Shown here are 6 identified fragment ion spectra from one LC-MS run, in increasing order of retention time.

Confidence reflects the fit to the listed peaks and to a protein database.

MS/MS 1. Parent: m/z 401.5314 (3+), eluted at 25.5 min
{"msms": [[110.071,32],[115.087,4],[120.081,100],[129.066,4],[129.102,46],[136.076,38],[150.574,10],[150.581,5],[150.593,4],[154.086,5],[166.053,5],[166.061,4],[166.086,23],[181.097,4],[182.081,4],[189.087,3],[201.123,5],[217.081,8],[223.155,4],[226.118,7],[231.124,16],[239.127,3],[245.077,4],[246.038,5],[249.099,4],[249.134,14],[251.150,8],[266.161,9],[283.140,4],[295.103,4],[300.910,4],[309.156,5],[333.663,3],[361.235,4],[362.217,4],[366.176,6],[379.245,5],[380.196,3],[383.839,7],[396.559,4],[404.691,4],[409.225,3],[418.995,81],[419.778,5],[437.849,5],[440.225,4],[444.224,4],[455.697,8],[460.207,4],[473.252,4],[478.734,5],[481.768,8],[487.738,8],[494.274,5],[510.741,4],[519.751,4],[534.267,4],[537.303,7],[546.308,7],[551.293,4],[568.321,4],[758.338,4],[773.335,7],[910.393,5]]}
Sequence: KHLDGKDENF [99%]
Formula: C52H79N15O18
Calculated monoisotopic mass: 1201.5728 Da
Bonds covered: 5 of 9
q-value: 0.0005
Observed mass: 1201.572 Da
Stretches of unproven order: K1-H2, K6-N9
Annotation: 110.07: immonium H, 120.08: immonium F, 166.09: y1, 239.13: b4-NH3++, 249.13: b2-NH3, 266.16: b2, 361.24: b3-H2O, 362.22: b3-NH3, 366.18: internal HLD, 379.25: b3, 460.21: y8-H2O++, 494.27: b4, 510.74: b9-NH3++, 534.27: b5-NH3, 551.29: b5

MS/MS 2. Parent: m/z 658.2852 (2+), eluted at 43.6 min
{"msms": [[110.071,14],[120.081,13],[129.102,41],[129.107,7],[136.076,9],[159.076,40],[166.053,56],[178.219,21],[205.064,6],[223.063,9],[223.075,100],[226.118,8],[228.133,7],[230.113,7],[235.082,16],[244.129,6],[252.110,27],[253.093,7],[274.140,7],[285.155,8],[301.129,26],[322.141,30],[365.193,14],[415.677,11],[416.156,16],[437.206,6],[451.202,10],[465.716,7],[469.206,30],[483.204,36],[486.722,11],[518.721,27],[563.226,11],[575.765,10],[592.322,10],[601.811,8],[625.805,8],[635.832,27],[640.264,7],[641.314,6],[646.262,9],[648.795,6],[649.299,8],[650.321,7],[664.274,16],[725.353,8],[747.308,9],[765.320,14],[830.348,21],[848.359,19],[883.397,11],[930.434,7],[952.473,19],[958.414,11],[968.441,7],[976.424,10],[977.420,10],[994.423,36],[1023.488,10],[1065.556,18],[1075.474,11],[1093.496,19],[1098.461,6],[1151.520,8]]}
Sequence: YHDFTTTQVGM[Oxidation] [99%]
Formula: C57H82N14O20S
Calculated monoisotopic mass: 1314.5551 Da
Bonds covered: 8 of 10
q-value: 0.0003
Observed mass: 1314.556 Da
Stretches of unproven order: Y1-H2, T7-Q8
Annotation: 110.07: immonium H, 120.08: immonium F, 136.08: immonium Y, 159.08: y2-CH4SO, 166.05: y1, 205.06: y2-H2O, 223.08: y2, 228.13: internal QV, 230.11: internal TQ, 253.09: internal HD, 285.16: internal QVG, 301.13: b2, 322.14: y3, 416.16: b3, 563.23: b4, 575.77: b10++, 646.26: b5-H2O, 664.27: b5, 747.31: b6-H2O, 765.32: b6, 848.36: b7-H2O, 883.40: y8-NH3, 976.42: b8-H2O, 977.42: b8-H2O 13C, 994.42: b8, 1075.47: b9-H2O, 1093.50: b9
Looks chimeric with: NHINITQSDKF (2+), giving 252.11: b2, 365.19: b3, 592.32: b5, 952.47: y8, 1023.49: b9, 1065.56: y9

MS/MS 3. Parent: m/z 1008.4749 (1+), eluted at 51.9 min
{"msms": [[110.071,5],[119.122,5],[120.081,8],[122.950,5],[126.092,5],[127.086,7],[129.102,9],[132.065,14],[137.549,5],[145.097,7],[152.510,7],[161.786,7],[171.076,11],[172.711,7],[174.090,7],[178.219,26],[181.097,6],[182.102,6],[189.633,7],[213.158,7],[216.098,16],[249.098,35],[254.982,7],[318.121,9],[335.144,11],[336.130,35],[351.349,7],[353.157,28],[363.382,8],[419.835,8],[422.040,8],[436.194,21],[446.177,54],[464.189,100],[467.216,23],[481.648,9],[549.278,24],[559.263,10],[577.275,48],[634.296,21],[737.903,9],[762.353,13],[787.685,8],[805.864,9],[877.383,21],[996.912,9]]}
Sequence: [Gln->pyro-Glu]-QHSQLGQDL [99%]
Formula: C42H65N13O16
Calculated monoisotopic mass: 1007.4672 Da
Bonds covered: 7 of 8
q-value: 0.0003
Observed mass: 1007.468 Da
Stretches of unproven order: Q1-H2
Annotation: 110.07: immonium H, 216.10: internal SQ, 249.10: b2, 335.14: internal HSQ-H2O, 336.13: b3, 353.16: internal HSQ, 436.19: a4, 446.18: b4-H2O, 464.19: b4, 549.28: a5, 559.26: b5-H2O, 577.28: b5, 634.30: b6, 762.35: b7, 877.38: b8

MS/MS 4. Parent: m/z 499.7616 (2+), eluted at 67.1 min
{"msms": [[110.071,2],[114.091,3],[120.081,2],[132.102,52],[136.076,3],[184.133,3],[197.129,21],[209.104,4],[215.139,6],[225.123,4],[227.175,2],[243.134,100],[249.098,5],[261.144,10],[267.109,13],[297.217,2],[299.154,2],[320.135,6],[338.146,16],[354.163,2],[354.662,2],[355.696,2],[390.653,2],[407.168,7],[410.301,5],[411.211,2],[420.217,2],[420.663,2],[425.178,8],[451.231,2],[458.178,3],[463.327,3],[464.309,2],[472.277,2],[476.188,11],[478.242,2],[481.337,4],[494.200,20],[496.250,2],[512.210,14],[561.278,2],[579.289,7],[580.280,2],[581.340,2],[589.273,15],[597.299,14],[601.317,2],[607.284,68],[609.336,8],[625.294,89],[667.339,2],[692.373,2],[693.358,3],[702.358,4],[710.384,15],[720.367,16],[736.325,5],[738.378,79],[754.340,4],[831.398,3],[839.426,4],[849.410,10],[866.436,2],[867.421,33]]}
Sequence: EHASSLLEL [99%]
Formula: C43H71N11O16
Calculated monoisotopic mass: 997.5080 Da
Bonds covered: 7 of 8
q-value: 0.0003
Observed mass: 997.509 Da
Stretches of unproven order: E1-H2
Annotation: 110.07: immonium H, 114.09: y1-H2O, 132.10: y1, 209.10: internal HA, 227.18: internal LL, 243.13: y2-H2O, 249.10: b2-H2O, 261.14: y2, 267.11: b2, 320.14: b3-H2O, 338.15: b3, 407.17: b4-H2O, 425.18: b4, 494.20: b5-H2O, 512.21: b5, 597.30: a6, 607.28: b6-H2O, 625.29: b6, 710.38: a7, 720.37: b7-H2O, 738.38: b7, 839.43: a8, 849.41: b8-H2O, 867.42: b8

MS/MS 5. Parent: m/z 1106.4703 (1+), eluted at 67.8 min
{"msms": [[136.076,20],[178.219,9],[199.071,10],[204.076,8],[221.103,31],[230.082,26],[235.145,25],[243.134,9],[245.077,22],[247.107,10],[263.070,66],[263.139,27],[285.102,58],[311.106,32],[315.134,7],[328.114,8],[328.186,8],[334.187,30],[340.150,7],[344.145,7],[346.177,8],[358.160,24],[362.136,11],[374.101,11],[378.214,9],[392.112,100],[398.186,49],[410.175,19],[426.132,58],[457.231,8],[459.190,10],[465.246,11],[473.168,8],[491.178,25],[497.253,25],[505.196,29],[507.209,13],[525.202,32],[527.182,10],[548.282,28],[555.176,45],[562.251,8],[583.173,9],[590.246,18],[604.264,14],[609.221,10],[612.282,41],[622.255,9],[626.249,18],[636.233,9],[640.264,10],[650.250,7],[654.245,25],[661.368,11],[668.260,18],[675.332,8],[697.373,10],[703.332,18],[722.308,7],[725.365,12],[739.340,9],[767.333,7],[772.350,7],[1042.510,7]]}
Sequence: VYM[Oxidation]DELSSF [90%]
Formula: C49H71N9O18S
Calculated monoisotopic mass: 1105.4638 Da
Bonds covered: 5 of 8
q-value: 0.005
Observed mass: 1105.463 Da
Stretches of unproven order: V1-Y2, S7-F9
Annotation: 136.08: immonium Y, 235.15: a2, 263.14: b2, 340.15: y3, 346.18: b3-CH4SO, 410.18: b3, 525.20: b4, 590.25: b5-CH4SO, 626.25: a5, 636.23: b5-H2O, 654.25: b5, 703.33: b6-CH4SO, 767.33: b6

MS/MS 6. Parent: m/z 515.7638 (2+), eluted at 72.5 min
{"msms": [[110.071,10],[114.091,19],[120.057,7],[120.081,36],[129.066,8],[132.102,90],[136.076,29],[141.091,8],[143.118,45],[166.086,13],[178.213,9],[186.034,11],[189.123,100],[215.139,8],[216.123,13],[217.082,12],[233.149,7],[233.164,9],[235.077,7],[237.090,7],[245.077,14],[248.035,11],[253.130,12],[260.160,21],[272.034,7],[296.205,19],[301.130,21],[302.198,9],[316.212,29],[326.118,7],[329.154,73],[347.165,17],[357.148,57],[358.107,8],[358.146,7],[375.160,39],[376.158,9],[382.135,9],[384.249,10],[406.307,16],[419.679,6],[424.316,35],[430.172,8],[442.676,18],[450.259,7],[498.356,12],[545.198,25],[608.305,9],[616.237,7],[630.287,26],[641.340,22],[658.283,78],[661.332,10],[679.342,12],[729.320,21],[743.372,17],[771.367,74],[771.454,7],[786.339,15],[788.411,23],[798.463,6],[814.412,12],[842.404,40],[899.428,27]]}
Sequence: YHEDLLAGL [99%]
Formula: C47H71N11O15
Calculated monoisotopic mass: 1029.5131 Da
Bonds covered: 7 of 8
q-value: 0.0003
Observed mass: 1029.513 Da
Stretches of unproven order: Y1-H2
Annotation: 110.07: immonium H, 114.09: y1-H2O, 132.10: y1, 136.08: immonium Y, 189.12: y2, 260.16: y3, 301.13: b2, 382.14: internal HED, 430.17: b3, 545.20: b4, 630.29: a5, 658.28: b5, 743.37: a6, 771.37: b6, 814.41: a7, 842.40: b7, 899.43: b8

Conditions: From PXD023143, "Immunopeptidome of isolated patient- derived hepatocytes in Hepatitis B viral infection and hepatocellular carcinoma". The sample comes from Homo sapiens. Recorded for this sample: extract: HLA-I bound peptides (immunoprecipitation). Peptides analyzed as is, no protease digest. For these measurements the instrument was Orbitrap Fusion Lumos and fragmentation was done by HCD.